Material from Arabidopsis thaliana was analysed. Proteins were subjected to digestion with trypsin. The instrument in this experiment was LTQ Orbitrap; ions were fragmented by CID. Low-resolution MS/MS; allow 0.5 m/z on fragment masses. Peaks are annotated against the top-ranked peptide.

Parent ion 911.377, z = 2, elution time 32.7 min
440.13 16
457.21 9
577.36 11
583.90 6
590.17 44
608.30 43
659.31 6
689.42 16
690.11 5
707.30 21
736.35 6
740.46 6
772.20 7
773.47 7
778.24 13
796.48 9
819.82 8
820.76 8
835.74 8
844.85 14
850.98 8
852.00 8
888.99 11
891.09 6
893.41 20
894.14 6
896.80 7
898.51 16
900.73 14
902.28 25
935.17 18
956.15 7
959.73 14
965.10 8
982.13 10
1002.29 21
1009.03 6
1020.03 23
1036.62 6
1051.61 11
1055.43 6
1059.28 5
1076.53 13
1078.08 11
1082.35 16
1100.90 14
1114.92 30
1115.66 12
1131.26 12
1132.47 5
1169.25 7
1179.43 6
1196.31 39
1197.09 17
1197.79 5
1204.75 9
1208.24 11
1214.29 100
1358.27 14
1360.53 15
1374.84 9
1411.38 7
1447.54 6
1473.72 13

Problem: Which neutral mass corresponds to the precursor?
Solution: Multiplying (m/z − 1.00728) by 2 gives a neutral mass of 1820.739 Da.

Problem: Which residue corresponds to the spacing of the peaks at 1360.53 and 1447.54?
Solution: The observed gap, 87.01, agrees with the residue mass of serine (S), 87.03.

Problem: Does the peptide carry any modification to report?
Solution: Yes. Present: oxidation on M2.

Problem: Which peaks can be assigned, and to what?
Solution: y6 (608.30), y7 (707.30), y9 (935.17), y10 (1082.35), y12 (1360.53), y13 (1447.54), b8 (1002.29), b10 (1214.29), b13 (1473.72), y7-17 (690.11), y11-18 (1179.43), b10-18 (1196.31), prec-18^2+ (902.28)

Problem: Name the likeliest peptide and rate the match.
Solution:
#1 NM(ox)LSYDFDLVGSDQSD, very strong, 99%

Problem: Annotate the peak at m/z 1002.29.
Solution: m/z 1002.29, ion b8, the first 8 residues (NMLSYDFD), charge 1+.

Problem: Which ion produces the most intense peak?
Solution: You are looking at b10 at m/z 1214.29, which corresponds to the first 10 residues (NMLSYDFDLV), charge 1+.

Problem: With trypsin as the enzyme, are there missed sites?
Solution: Zero missed sites.